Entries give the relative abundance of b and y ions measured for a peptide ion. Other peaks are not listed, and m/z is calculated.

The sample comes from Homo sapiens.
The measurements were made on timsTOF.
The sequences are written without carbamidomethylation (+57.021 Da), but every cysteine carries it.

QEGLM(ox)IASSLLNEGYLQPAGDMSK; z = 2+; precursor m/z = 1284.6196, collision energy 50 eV
537.234|72 (y5)
705.324|69 (y7)
759.371|33 (b7)
833.382|34 (y8)
946.466|70 (y9)
1046.519|84 (b10)
1109.530|100 (y10)
1166.551|31 (y11)
1402.688|31 (b13)

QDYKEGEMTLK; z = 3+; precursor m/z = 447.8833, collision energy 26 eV
244.093|24 (b2)
332.650|72 (b5++)
361.245|58 (y3)
425.682|68 (b7++)
468.247|85 (y8++)
492.285|100 (y4)
549.779|88 (y9++)
607.292|34 (y10++)
621.328|60 (y5)
678.349|18 (y6)
807.392|95 (y7)
935.487|32 (y8)

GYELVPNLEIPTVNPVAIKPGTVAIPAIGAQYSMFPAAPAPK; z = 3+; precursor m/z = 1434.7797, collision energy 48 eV
412.255|72 (y4)
463.219|92 (b4)
562.287|58 (b5)
886.467|47 (b8)
1128.594|73 (b10)
1225.646|26 (b11)
1248.688|75 (y25++)
1435.704|100 (y14)
1439.288|51 (y29++)
1587.873|30 (y32++)

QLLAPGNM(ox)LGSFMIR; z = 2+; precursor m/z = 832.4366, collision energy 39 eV
242.150|99 (b2)
288.203|39 (y2)
355.234|23 (b3)
419.243|37 (y3)
426.271|100 (b4)
523.324|48 (b5)
653.344|37 (y5)
694.388|38 (b7)
710.365|25 (y6)
823.449|30 (y7)
970.485|32 (y8)
1141.549|36 (y10)
1238.602|78 (y11)
1245.630|46 (b12)
1309.639|24 (y12)
1422.723|19 (y13)

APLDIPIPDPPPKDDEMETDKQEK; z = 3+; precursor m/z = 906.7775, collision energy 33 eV
397.208|30 (b4)
510.292|100 (b5)
532.309|17 (y4)
626.772|32 (y10++)
720.429|56 (b7)
748.384|37 (y6)
796.859|47 (y13++)
893.912|91 (y15++)
932.509|24 (b9)
999.952|23 (y17++)
1056.494|36 (y18++)
1105.020|57 (y19++)
1161.562|25 (y20++)
1275.618|50 (y22++)

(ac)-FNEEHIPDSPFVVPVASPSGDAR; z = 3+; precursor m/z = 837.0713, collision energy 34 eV
246.156|20 (y2)
304.129|46 (b2)
433.172|10 (b3)
478.743|86 (y10++)
528.278|29 (y11++)
577.812|21 (y12++)
602.289|17 (y6)
604.765|40 (b10++)
678.299|92 (b11++)
689.321|33 (y7)
699.273|23 (b5)
727.833|66 (b12++)
760.358|18 (y8)
777.367|48 (b13++)
812.357|31 (b6)
825.894|27 (b14++)
849.428|27 (y17++)
859.427|16 (y9)
954.462|21 (b17++)
956.480|100 (y10)
1055.548|16 (y11)
1111.469|11 (b9)
1132.529|16 (b21++)
1355.590|19 (b11)
1454.659|15 (b12)
1553.727|17 (b13)

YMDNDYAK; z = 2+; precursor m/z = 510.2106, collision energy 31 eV
218.150|32 (y2)
295.111|30 (b2)
381.213|30 (y3)
410.138|27 (b3)
496.240|34 (y4)
524.181|16 (b4)
610.283|26 (y5)
639.208|54 (b5)
725.310|100 (y6)
856.351|51 (y7)

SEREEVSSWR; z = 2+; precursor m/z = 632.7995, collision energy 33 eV
217.082|36 (b2)
373.183|42 (b3)
448.230|37 (y3)
502.226|27 (b4)
535.262|100 (y4)
631.268|45 (b5)
634.331|54 (y5)
763.373|40 (y6)
892.416|51 (y7)
904.401|27 (b8)

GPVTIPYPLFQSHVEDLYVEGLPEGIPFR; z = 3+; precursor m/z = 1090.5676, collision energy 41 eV
355.198|52 (b4)
419.240|48 (y3)
468.282|43 (b5)
565.334|41 (b6)
815.441|62 (y7)
947.491|77 (b17++)
985.547|33 (y9)
1078.557|62 (b19++)
1114.589|36 (y10)
1143.078|80 (b20++)
1171.589|51 (b21++)
1228.131|36 (b22++)
1271.652|54 (y22++)
1401.711|100 (y24++)
1426.231|48 (b26++)
1458.253|55 (y25++)
1508.776|40 (y26++)

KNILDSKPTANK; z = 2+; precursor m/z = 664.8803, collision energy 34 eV
332.193|26 (y3)
356.229|26 (b3)
433.241|46 (y4)
469.313|32 (b4)
530.293|42 (y5)
584.340|25 (b5)
658.388|100 (y6)
671.372|45 (b6)
745.420|17 (y7)
860.447|33 (y8)
973.531|39 (y9)
1086.615|20 (y10)
1200.658|20 (y11)